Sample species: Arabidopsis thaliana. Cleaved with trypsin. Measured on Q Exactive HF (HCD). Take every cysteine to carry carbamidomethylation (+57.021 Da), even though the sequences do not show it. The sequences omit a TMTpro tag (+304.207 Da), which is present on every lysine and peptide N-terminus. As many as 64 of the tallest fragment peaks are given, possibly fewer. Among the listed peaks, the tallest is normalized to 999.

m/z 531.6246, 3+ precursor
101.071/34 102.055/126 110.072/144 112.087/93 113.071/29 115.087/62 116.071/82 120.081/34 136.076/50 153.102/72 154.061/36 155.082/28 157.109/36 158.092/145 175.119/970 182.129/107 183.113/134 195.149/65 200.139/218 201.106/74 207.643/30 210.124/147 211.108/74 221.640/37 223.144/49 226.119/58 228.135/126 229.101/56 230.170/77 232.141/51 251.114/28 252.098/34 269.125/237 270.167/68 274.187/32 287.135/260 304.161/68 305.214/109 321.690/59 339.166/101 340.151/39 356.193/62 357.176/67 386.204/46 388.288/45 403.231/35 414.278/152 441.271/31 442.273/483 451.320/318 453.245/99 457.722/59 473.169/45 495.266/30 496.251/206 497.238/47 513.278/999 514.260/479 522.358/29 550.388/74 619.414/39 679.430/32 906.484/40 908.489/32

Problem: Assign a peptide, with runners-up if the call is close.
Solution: HPMEDEVK (prob. 0.98)

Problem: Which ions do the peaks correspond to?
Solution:
451.320 y1
550.388 y2
679.430 y3
442.273 b1
221.640 b1 2+
270.167 b2 2+
457.722 b5 2+
453.245 y5-H2O 2+
414.278 a1
102.055 immonium E
110.072 immonium H
305.214 tag ion

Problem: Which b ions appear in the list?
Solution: b1, b2 and b5.

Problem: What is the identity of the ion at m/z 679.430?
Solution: m/z 679.430 is assigned as y3, that is, the last 3 residues (EVK), charge 1+.